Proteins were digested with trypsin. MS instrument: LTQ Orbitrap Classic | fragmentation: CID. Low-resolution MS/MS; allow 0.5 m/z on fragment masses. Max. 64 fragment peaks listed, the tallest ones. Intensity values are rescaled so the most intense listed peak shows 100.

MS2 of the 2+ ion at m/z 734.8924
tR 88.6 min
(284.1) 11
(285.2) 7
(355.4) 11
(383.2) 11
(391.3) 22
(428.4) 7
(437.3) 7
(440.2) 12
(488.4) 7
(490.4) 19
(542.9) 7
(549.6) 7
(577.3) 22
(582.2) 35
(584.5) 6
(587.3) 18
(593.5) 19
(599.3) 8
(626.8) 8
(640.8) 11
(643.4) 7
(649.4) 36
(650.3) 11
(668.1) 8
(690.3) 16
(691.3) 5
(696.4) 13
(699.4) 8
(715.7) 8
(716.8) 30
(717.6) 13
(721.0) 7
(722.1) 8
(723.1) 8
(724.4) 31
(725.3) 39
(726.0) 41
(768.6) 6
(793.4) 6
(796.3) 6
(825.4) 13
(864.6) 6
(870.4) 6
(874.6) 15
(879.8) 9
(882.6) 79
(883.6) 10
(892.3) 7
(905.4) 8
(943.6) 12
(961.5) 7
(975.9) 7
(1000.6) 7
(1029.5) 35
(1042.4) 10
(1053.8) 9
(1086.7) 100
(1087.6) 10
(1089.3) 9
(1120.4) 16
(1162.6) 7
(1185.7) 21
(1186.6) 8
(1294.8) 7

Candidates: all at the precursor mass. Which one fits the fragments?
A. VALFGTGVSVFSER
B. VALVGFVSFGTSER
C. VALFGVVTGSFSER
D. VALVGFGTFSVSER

Option D. Matched b and y ions by option: 9 for A, 14 for B, 9 for C and 17 for D.

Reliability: confident
Assigned peaks: 391.3 [y3], 490.4 [y4], 577.3 [y5], 724.4 [y6], 825.4 [y7], 882.6 [y8], 1029.5 [y9], 1086.7 [y10], 1185.7 [y11], 593.5 [y11^2], 284.1 [b3], 383.2 [b4], 440.2 [b5], 587.3 [b6], 892.3 [b9], 1294.8 [b13], 584.5 [y11-H2O^2], 874.6 [b9-H2O], 961.5 [b10-H2O], 355.4 [a4], 726.0 [precursor-H2O^2], 883.6 [y8 M+1], 1087.6 [y10 M+1], 1186.6 [y11 M+1]